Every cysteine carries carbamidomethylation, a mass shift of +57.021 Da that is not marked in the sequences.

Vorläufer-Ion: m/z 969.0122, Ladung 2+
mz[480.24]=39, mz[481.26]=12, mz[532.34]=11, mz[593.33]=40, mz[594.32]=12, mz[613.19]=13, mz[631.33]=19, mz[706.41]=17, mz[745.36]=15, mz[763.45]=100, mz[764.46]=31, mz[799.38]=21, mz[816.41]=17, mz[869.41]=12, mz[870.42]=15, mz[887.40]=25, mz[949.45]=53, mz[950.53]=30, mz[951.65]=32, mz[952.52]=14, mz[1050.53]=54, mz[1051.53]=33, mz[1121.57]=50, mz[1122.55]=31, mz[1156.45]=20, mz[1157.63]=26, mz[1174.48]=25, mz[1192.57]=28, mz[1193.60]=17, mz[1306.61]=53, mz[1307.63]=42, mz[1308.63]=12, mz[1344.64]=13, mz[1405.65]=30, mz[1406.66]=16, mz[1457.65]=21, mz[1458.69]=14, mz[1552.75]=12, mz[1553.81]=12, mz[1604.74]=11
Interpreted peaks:
m/z 480.24: y4
m/z 481.26: y4 M+1
m/z 532.34: b5
m/z 593.33: y5
m/z 594.32: y5 M+1
m/z 613.19: b6-H2O
m/z 631.33: b6
m/z 706.41: y6
m/z 745.36: b7
m/z 763.45: y7
m/z 764.46: y7 M+1
m/z 799.38: b8-NH3
m/z 816.41: b8
m/z 869.41: b9-H2O
m/z 870.42: b9-NH3
m/z 887.40: b9
m/z 949.45: y8
m/z 950.53: y8 M+1
m/z 1050.53: y9
m/z 1051.53: y9 M+1
m/z 1121.57: y10
m/z 1122.55: y10 M+1
m/z 1156.45: b11-H2O
m/z 1174.48: b11
m/z 1192.57: y11
m/z 1193.60: y11 M+1
m/z 1306.61: y12
m/z 1307.63: y12 M+1
m/z 1344.64: b13
m/z 1405.65: y13
m/z 1406.66: y13 M+1
m/z 1457.65: b14
m/z 1458.69: b14 M+1
m/z 1552.75: y14
m/z 1553.81: y14 M+1
m/z 1604.74: b15
Hits:
1. SPSLFVNAATWGLLFTGR [confident]
Formula: C91H137N23O24 | Calculated mass: 1936.0207 Da | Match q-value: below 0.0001 | Residues the ladder does not order: S1-L4, T16-R18

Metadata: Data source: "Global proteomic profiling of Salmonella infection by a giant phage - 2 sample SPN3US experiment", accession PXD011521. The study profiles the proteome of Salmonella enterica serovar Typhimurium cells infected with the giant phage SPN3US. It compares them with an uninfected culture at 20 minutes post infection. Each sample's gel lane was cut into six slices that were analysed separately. The digestion used trypsin. Data were collected on LTQ Orbitrap Velos. Expect fragment mass errors of up to 0.5 m/z.